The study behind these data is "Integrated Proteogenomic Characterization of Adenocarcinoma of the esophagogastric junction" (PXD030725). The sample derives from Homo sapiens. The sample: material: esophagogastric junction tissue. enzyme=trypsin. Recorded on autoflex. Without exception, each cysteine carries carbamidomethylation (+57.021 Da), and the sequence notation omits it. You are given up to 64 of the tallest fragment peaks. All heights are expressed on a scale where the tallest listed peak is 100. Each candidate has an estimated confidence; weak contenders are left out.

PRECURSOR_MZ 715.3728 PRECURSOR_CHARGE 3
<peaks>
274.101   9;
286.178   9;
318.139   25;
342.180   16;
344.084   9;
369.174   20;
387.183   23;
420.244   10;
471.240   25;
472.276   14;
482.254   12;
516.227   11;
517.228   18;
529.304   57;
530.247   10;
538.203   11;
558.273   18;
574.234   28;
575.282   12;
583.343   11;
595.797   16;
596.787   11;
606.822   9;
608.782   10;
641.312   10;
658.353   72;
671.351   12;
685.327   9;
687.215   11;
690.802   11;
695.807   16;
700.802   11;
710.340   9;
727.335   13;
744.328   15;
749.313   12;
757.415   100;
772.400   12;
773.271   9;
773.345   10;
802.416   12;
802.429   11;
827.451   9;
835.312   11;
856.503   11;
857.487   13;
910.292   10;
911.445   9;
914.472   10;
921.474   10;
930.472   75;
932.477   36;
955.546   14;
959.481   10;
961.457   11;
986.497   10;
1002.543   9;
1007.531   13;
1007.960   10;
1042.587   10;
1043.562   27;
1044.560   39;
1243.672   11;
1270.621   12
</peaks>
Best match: ILELNQEDFSVVVEPGVTR (highly likely, 90%)
Modifications: none | Molecular formula: C95H154N24O32 | Error: -9.1 ppm | Backbone bonds with an ion: 8 of 18 | From protein: Probable D-lactate dehydrogenase, mitochondrial (LDHD, Q86WU2) | Protein positions: 122-140 | Organism: Homo sapiens | Neutral mass: 2143.097 Da | Residues whose order the peaks leave open: E3-N5, Q6-F9, P15-R19
Interpreted peaks: int SVV = 286.178, y5 = 529.304, b5 = 583.343, y6 = 658.353, y7 = 757.415, y14-H2O^2+ = 772.400, y8 = 856.503, y9 = 955.546, y17^2+ = 959.481, y10 = 1042.587, b11-H2O = 1270.621
Another precursor seems to contribute: ADSLLEDITDIPK (2+, m/z 715.37): b3 = 274.101, y4 = 472.276, y8 = 930.472, y9 = 1043.562, y11 = 1243.672